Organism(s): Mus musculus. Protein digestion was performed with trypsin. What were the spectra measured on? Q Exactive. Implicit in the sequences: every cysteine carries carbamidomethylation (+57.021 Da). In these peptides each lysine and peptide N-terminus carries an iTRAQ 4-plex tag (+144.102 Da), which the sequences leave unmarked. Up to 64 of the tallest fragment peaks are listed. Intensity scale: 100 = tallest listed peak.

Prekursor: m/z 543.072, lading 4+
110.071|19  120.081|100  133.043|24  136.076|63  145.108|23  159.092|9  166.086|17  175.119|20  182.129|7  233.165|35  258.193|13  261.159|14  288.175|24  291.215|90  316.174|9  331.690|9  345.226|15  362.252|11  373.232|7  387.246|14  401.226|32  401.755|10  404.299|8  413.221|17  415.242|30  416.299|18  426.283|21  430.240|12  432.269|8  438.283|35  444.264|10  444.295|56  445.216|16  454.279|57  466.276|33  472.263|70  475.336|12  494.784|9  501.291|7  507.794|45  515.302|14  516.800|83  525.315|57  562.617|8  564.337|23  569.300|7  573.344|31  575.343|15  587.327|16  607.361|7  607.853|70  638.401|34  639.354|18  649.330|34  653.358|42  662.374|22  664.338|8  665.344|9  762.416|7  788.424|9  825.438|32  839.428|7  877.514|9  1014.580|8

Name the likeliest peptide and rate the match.
  GKQSLETICLLLAYK | 99%

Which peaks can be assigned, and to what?
291.215 → y1
454.279 → y2
525.315 → y3
638.401 → y4
401.755 → b5^2
466.276 → b6^2
516.800 → b7^2
573.344 → b8^2
653.358 → b9^2
1014.580 → b7-18
507.794 → b7-18^2
564.337 → b8-18^2
133.043 → Imm-C(cam)
136.076 → Imm-Y
145.108 → cleaved tag